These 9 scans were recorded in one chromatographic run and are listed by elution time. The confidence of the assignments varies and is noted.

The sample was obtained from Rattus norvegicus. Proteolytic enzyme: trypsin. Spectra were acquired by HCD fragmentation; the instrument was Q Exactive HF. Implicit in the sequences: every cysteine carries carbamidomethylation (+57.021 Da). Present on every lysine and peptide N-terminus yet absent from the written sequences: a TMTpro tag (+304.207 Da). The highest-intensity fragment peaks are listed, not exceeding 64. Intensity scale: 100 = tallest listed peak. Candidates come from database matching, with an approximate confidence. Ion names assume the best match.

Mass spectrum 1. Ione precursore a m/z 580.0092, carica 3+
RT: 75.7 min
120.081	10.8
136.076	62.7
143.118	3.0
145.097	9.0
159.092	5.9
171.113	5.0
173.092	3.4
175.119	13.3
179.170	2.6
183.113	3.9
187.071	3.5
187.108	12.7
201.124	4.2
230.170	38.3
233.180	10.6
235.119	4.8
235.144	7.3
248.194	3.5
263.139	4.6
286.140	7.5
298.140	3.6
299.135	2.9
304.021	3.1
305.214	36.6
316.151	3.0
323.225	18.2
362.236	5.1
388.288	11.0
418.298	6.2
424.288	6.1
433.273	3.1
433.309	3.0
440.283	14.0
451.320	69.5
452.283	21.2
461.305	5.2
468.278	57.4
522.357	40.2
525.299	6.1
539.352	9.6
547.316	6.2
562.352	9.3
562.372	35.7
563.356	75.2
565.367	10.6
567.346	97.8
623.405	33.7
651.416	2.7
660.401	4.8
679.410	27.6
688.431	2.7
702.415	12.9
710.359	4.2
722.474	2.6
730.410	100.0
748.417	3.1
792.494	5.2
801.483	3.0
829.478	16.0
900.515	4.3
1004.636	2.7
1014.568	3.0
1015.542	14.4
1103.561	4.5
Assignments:
ion	m/z
y1 +K	451.32
y2 +A	522.36
y3 +T	623.41
y4 +V	722.47
b1 +Y	468.28
b2 +V	567.35
b3 +Y	730.41
b4 +V	829.48
b5 +A	900.52
b6 +D	1015.54
y1-H2O	433.31
a1	440.28
a2	539.35
a3	702.42
a4	801.48
internal VA-CO	143.12
internal TA-CO	145.10
internal VA	171.11
internal TA	173.09
internal VT-H2O	183.11
internal AD	187.07
internal VT	201.12
internal VY-CO	235.14
internal VY	263.14
internal VAD	286.14
internal DVT-H2O	298.14
internal DVT	316.15
Y immonium	136.08
tag ion	305.21
Candidate sequences:
1. YVYVADVTAK as its M+1 isotope (0.99)
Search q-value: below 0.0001
Protein match: Serum paraoxonase/lactonase 3 (Pon3, Q68FP2)
Organism: Rattus norvegicus

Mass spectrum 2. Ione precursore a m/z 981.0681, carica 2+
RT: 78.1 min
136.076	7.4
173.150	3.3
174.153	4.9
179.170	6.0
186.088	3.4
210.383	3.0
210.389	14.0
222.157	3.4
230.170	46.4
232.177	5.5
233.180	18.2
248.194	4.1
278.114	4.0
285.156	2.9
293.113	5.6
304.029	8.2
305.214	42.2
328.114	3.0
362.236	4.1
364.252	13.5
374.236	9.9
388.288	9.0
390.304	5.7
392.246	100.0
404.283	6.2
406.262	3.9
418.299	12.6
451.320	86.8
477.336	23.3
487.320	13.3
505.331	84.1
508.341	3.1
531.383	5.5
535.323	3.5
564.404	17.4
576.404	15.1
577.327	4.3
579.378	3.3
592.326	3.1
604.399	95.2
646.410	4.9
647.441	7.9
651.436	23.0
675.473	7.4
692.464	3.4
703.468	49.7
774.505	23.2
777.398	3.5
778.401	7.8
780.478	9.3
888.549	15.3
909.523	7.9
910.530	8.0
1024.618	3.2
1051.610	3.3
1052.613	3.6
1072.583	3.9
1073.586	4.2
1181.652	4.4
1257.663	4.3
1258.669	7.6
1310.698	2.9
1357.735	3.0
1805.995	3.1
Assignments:
ion	m/z
y1 +K	451.32
y2 +I	564.40
y3 +S	651.44
y4 +E	780.48
y5 +E	909.52
y6 +Y	1072.58
y8 +AN	1257.66
b1 +S	392.25
b2 +I	505.33
b3 +V	604.40
b4 +V	703.47
b5 +A	774.51
b6 +N	888.55
b7 +Y	1051.61
b2-H2O	487.32
a1	364.25
a2	477.34
a3	576.40
a4	675.47
internal AN	186.09
internal NY	278.11
internal VAN	285.16
internal YE	293.11
Y immonium	136.08
tag ion	305.21
y5 M+1	910.53
b7 M+1	1052.61
y6 M+1	1073.59
y8 M+1	1258.67
Candidate sequences:
1. SIVVANYEESIK as its M+1 isotope (0.99)
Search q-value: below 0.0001
Protein match: 4-hydroxyphenylpyruvate dioxygenase (Hpd, P32755)
Organism: Rattus norvegicus

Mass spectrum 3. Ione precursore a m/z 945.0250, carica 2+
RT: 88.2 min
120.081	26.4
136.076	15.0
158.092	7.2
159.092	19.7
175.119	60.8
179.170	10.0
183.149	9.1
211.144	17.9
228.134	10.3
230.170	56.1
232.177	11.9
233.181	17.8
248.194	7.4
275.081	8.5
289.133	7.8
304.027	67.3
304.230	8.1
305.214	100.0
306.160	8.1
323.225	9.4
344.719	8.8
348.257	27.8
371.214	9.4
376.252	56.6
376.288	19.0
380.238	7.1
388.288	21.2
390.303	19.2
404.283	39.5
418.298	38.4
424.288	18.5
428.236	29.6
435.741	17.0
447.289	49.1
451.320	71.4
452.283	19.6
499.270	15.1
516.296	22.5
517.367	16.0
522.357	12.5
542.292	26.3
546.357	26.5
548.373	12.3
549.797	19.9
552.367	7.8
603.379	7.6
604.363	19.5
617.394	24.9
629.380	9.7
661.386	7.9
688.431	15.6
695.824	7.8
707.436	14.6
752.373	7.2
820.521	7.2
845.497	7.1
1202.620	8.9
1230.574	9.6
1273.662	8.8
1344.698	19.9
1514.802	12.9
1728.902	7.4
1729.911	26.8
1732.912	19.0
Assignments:
ion	m/z
y1 +R	175.12
y2 +M	306.16
y4 +PL	516.30
y5 +I	629.38
b1 +A	376.25
b2 +A	447.29
b3 +V	546.36
b4 +A	617.39
b5 +A	688.43
y1-NH3	158.09
y2-NH3	289.13
y4-NH3	499.27
a1	348.26
tag ion	305.21
Candidate sequences:
1. AAVAAANCINIPLMR (0.99)
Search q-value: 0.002
Cleavage: one end was not made by the enzyme

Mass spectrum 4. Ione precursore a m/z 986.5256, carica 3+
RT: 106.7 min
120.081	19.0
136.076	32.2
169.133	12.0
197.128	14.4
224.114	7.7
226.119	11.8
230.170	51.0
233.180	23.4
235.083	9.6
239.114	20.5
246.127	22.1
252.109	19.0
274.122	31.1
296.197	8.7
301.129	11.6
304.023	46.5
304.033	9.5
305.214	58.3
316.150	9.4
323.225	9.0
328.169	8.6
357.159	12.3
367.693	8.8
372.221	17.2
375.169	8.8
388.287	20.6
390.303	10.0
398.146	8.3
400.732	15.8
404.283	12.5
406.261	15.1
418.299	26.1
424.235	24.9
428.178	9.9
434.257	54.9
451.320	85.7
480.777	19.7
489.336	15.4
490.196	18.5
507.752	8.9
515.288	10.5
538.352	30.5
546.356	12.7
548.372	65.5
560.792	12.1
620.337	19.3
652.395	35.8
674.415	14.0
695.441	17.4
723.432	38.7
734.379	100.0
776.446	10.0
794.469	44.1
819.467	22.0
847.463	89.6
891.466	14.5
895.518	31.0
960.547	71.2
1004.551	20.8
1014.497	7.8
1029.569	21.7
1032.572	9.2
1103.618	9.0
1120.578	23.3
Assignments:
ion	m/z
y1 +K	451.32
y2 +S	538.35
y3 +N	652.40
y4 +A	723.43
y5 +A	794.47
y6 +T	895.52
y7 +H	1032.57
b1 +E	434.26
b2 +W	620.34
b3 +N	734.38
b4 +I	847.46
b5 +L	960.55
b6 +C	1120.58
a1	406.26
a4	819.47
internal NH-CO	224.11
internal HT	239.11
internal LC-CO	246.13
internal NH	252.11
internal LC	274.12
internal WN	301.13
internal TDV	316.15
internal CIT-H2O	357.16
internal CIT	375.17
internal CITD	490.20
Y immonium	136.08
tag ion	305.21
Candidate sequences:
1. EWNILCITDVVYNHTAANSK as its M+1 isotope (0.98)
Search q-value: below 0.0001
Protein match: Glycogen debranching enzyme (Agl, A6HVA9)
Organism: Rattus norvegicus

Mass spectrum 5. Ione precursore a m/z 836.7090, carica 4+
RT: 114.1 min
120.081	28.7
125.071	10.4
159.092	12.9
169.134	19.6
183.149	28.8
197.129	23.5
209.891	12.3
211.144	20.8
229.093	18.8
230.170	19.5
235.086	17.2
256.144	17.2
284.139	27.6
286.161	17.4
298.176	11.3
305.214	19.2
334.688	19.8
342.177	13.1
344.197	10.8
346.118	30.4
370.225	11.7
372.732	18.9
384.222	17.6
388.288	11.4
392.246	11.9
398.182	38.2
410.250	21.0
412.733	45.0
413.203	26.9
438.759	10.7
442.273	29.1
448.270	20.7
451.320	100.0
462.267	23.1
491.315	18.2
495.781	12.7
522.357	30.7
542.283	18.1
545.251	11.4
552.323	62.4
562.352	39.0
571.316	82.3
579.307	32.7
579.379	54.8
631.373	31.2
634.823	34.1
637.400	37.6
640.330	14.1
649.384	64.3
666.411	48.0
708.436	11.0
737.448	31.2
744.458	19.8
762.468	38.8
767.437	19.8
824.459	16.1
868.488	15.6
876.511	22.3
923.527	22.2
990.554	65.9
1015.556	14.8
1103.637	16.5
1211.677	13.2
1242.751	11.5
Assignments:
ion	m/z
y1 +K	451.32
y2 +A	522.36
y3 +G	579.38
y4 +S	666.41
y5 +A	737.45
b1 +S	392.25
b2 +V	491.32
b3 +A	562.35
b4 +S	649.38
b5 +I	762.47
b7 +GG	876.51
b8 +N	990.55
b9 +I	1103.64
b4-H2O	631.37
b5-H2O	744.46
internal GGN	229.09
internal SPI	298.18
internal IGGN	342.18
internal PVF	344.20
internal PISD	413.20
F immonium	120.08
tag ion	305.21
Candidate sequences:
1. SVASIGGNIITASPISDLN[Deamidated]PVFM[Oxidation]ASGAK as its M+1 isotope (0.70)
2. SVASIGGNIITASP[Oxidation]ISDLNPVFMASGAK as its M+2 isotope (0.15)
Protein match: Xanthine dehydrogenase/oxidase (Xdh, P22985)
Organism: Rattus norvegicus

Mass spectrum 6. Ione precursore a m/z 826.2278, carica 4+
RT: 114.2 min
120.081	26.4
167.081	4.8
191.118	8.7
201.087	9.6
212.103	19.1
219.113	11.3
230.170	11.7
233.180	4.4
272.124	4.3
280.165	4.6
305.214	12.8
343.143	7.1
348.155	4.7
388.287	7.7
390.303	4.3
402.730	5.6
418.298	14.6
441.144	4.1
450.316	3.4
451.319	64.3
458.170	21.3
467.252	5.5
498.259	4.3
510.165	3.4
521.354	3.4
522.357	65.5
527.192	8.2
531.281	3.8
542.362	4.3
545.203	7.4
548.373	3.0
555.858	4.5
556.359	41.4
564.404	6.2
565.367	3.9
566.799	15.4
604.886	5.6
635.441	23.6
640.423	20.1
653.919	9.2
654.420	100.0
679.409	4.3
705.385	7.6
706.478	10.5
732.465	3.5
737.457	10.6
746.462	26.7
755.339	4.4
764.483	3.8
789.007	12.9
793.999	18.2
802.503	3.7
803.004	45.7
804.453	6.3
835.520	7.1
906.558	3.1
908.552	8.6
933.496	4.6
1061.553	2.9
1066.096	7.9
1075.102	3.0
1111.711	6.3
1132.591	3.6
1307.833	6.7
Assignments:
ion	m/z
y1 +K	451.32
y2 +A	522.36
y3 +I	635.44
y4 +A	706.48
y5 +E	835.52
y6 +A	906.56
b1 +I	418.30
b2 +F	565.37
b3 +N	679.41
b4 +K	1111.71
b4²⁺	556.36
b5²⁺ +P	604.89
b6 +V	1307.83
b6²⁺	654.42
b8²⁺ +PS	746.46
b9²⁺ +L	803.00
b11²⁺ +PN	908.55
b14²⁺ +MDS	1075.10
b8-H2O²⁺	737.46
b9-H2O²⁺	794.00
b14-H2O²⁺	1066.10
a1	390.30
internal FA-CO	191.12
internal AE	201.09
internal PN	212.10
internal FA	219.11
internal AEA	272.12
internal PNM	343.14
internal FAE	348.16
internal PNMD	458.17
internal PNMDS	545.20
F immonium	120.08
tag ion	305.21
Candidate sequences:
1. IFNKPVPSLPNMDSVFAEAIAK as its M+1 isotope (0.99)
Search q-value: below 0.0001
Protein match: Peroxisomal bifunctional enzyme (Ehhadh, P07896)
Organism: Rattus norvegicus

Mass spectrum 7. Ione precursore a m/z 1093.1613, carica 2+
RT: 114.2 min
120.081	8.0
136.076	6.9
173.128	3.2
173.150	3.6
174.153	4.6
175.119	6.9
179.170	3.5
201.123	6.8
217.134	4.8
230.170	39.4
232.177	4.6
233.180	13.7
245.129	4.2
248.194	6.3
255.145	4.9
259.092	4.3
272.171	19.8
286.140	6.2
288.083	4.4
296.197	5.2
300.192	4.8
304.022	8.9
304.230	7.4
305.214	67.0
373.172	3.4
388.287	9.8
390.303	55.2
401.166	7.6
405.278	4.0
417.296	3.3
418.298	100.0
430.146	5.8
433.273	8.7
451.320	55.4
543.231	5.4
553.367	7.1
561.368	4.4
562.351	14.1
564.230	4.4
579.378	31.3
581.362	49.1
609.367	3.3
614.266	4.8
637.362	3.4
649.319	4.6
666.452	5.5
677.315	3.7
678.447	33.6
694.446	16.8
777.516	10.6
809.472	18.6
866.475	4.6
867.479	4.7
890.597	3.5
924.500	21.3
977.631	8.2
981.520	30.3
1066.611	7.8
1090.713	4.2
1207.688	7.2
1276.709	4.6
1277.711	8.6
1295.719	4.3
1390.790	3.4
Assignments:
ion	m/z
y1 +K	451.32
y2 +Q	579.38
y3 +V	678.45
y4 +V	777.52
y5 +L	890.60
y6 +S	977.63
y7 +I	1090.71
b1 +I	418.30
b2 +Y	581.36
b3 +I	694.45
b4 +D	809.47
b5 +D	924.50
b6 +G	981.52
b8 +LI	1207.69
y2-H2O	561.37
y2-NH3	562.35
b9-H2O	1276.71
a1	390.30
a2	553.37
a3	666.45
internal IS-CO	173.13
internal IS	201.12
internal DGL	286.14
internal DDG	288.08
internal SLV	300.19
internal IDDG	401.17
Y immonium	136.08
tag ion	305.21
b9-H2O M+1	1277.71
Candidate sequences:
1. IYIDDGLISLVVQK as its M+1 isotope (0.99)
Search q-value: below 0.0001
Protein match: Pyruvate kinase PKLR (Pklr, P12928)
Organism: Rattus norvegicus

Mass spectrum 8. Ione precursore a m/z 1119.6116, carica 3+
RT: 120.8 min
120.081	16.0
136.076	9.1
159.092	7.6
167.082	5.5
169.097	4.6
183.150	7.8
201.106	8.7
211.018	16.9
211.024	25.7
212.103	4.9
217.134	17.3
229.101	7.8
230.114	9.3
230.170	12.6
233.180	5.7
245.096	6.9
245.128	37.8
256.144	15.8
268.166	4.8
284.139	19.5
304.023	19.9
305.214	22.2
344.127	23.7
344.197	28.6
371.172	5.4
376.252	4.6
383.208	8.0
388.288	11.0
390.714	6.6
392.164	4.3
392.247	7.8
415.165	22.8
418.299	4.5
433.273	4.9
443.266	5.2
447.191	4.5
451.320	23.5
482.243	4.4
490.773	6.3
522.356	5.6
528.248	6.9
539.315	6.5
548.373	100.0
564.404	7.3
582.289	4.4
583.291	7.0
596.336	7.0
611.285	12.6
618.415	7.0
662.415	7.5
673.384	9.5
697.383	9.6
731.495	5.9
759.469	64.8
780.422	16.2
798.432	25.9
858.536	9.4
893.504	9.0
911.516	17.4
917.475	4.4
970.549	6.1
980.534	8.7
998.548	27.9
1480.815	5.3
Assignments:
ion	m/z
y1 +K	451.32
y2 +P	548.37
y3 +N	662.42
y4 +P	759.47
y5 +V	858.54
b1 +S	392.25
b2 +F	539.32
b3 +G	596.34
b4 +T	697.38
b5 +T	798.43
b6 +I	911.52
b7 +S	998.55
b5-H2O	780.42
b6-H2O	893.50
b7-H2O	980.53
a7	970.55
internal PM-CO	201.11
internal PN	212.10
internal PF-CO	217.13
internal PM	229.10
internal M[Oxidation]P	245.10
internal PF	245.13
internal PW-CO	256.14
internal PW	284.14
internal PMD	344.13
internal PFV	344.20
internal SPW	371.17
internal PWV	383.21
internal M[Oxidation]PF	392.16
internal PMDA	415.17
internal PFVV	443.27
internal DALM[Oxidation]	447.19
internal PMDAL	528.25
F immonium	120.08
W immonium	159.09
tag ion	305.21
Candidate sequences:
1. SFGTTISPWVVPMDALM[Oxidation]PFVVPNPK as its M+2 isotope (0.65)
2. SFGTTISPWVVPM[Oxidation]DALMPFVVPNPK as its M+2 isotope (0.35)
Protein match: Fumarylacetoacetase (Fah, P25093)
Organism: Rattus norvegicus

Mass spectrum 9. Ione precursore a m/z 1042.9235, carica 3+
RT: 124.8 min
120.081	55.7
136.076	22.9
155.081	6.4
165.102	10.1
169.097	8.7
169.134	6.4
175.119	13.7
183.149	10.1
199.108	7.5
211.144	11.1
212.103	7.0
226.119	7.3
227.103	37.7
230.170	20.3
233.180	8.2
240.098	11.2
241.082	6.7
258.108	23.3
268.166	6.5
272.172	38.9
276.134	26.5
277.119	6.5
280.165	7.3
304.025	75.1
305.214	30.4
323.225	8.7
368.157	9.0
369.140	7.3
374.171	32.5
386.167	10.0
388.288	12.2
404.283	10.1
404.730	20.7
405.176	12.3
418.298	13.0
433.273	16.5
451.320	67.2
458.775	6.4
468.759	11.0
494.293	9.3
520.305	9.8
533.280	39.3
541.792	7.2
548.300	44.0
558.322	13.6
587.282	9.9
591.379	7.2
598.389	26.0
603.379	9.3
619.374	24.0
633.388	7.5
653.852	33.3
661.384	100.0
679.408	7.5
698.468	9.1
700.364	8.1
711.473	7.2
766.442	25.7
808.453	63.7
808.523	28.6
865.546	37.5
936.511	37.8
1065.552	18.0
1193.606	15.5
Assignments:
ion	m/z
y1 +K	451.32
y2 +F	598.39
y3 +L	711.47
y4 +P	808.52
y5 +G	865.55
b1 +Q	433.27
b2 +D	548.30
b3 +I	661.38
b4 +F	808.45
b5 +Q	936.51
b6 +E	1065.55
b7 +Q	1193.61
a2	520.31
a3	633.39
internal GP	155.08
internal IP-CO	183.15
internal PE-CO	199.11
internal IP	211.14
internal PE	227.10
internal QE-H2O	240.10
internal QE	258.11
internal LGP	268.17
internal FQ	276.13
internal EF	277.12
internal QEQ-H2O	368.16
internal PEF	374.17
internal QEQ	386.17
internal FQE	405.18
internal PEFVN	587.28
internal PEFVNL	700.36
F immonium	120.08
tag ion	305.21
Candidate sequences:
1. QDIFQEQLAAIPEFVNLGPLFK as its M+1 isotope (0.98)
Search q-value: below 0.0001
Protein match: Coatomer subunit gamma-2 (Copg2, D4ABY2)
Organism: Rattus norvegicus